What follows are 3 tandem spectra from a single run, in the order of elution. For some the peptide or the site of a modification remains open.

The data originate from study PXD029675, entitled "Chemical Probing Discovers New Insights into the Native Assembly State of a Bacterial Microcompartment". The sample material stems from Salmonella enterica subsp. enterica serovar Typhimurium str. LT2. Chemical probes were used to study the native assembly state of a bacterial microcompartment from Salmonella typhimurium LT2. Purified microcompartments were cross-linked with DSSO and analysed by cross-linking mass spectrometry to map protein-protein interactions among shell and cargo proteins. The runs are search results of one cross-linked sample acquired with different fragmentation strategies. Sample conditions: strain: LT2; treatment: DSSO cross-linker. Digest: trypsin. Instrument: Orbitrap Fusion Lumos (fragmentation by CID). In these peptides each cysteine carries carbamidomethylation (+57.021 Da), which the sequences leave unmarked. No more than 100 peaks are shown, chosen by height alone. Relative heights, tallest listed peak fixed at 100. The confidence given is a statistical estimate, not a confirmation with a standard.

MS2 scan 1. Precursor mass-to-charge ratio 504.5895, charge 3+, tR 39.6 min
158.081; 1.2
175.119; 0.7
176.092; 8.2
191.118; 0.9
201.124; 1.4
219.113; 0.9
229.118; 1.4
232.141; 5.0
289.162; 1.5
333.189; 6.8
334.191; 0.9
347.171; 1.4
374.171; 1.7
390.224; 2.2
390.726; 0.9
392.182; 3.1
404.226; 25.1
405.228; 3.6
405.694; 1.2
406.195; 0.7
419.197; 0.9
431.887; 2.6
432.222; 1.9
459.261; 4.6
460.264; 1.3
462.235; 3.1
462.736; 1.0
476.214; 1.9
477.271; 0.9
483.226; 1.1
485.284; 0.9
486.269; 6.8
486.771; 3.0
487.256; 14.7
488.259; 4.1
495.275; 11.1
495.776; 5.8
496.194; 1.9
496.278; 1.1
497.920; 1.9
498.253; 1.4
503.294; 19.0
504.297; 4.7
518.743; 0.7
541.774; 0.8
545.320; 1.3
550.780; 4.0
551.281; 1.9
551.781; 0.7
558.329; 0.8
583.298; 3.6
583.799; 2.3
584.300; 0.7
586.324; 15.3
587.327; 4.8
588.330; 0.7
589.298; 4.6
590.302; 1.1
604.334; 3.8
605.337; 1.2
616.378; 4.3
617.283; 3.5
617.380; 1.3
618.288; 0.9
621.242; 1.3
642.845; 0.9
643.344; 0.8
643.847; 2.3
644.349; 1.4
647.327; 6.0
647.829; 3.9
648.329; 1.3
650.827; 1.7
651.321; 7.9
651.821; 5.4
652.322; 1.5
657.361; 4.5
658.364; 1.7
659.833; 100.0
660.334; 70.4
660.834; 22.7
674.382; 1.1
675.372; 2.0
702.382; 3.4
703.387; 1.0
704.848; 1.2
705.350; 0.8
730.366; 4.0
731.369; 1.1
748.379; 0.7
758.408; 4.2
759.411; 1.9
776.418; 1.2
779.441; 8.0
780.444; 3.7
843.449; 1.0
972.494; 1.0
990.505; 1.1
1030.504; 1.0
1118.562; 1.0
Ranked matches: not identified

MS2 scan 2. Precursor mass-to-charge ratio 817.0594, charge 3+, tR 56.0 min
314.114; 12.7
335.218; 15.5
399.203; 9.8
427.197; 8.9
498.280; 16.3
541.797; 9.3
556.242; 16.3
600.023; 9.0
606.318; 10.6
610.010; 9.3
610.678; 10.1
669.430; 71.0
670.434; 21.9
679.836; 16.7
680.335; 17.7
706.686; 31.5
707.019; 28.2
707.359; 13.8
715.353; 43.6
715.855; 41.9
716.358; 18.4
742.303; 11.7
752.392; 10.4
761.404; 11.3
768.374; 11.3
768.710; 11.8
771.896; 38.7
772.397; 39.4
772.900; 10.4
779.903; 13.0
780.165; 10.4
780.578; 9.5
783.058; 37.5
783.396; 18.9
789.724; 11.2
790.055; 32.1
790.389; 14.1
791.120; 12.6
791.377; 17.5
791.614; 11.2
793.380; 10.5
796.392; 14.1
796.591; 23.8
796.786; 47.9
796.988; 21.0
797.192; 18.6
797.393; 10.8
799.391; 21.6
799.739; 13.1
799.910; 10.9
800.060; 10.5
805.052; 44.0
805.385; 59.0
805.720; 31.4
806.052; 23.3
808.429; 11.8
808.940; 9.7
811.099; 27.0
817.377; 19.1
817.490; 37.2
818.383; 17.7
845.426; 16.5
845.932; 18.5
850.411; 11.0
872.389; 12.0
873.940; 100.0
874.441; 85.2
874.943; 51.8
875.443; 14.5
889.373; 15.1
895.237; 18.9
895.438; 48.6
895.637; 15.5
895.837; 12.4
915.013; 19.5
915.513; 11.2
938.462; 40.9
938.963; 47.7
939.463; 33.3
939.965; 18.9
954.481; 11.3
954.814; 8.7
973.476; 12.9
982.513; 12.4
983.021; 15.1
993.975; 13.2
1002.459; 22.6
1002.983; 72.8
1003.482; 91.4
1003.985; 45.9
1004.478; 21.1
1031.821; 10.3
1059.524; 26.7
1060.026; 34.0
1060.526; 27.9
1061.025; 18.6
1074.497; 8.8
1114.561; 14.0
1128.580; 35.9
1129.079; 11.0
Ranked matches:
- EW(+15.99)IEEGFISMESPNDPKPSIK [0.65]
- none of these [0.35]
Marked peaks: 873.940 y16(2+), 1003.482 y18(2+) iso1, 874.441 y16(2+) iso1, 1002.983 y18(2+), 669.430 y6, 874.943 y16(2+) iso2, 938.963 y17(2+) iso1, 1003.985 y18(2+) iso2, 715.353 y13(2+), 715.855 y13(2+) iso1, 938.462 y17(2+), 772.397 y14(2+) iso1, 771.896 y14(2+), 1060.026 y19(2+) iso1, 939.463 y17(2+) iso2, 706.686 y19(3+), 707.019 y19(3+) iso1, 1060.526 y19(2+) iso2, 1059.524 y19(2+), 1002.459 b8-18, 670.434 y6 iso1, 1004.478 y18(2+) iso3, 939.965 y17(2+) iso3, 1061.025 y19(2+) iso3, 845.932 y15(2+) iso1, 716.358 y13(2+) iso2, 845.426 y15(2+), 556.242 b4-18, 498.280 y9(2+), 335.218 y6(2+), 889.373 b7-18, 875.443 y16(2+) iso3, 707.359 y19(3+) iso2, 993.975 y18-18(2+), 314.114 b2-18, 742.303 b6-18, 606.318 y11(2+), 772.900 y14(2+) iso2, 541.797 y10(2+), 427.197 b3-18

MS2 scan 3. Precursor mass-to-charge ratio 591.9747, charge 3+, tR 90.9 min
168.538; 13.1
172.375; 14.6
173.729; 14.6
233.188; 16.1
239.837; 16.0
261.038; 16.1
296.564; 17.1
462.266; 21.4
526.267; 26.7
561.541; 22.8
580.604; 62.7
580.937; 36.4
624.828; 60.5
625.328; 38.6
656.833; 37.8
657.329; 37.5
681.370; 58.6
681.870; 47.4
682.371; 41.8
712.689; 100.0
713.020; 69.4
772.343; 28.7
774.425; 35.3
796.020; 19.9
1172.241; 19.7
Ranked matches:
- (-17.03)-QIGMIFQHFNLLSSR [0.60]
- none of these [0.40]
Marked peaks: 624.828 y10(2+), 681.370 y11(2+), 681.870 y11(2+) iso1, 682.371 y11(2+) iso2, 625.328 y10(2+) iso1, 656.833 b11(2+), 657.329 b11(2+) iso1, 526.267 b5, 462.266 y4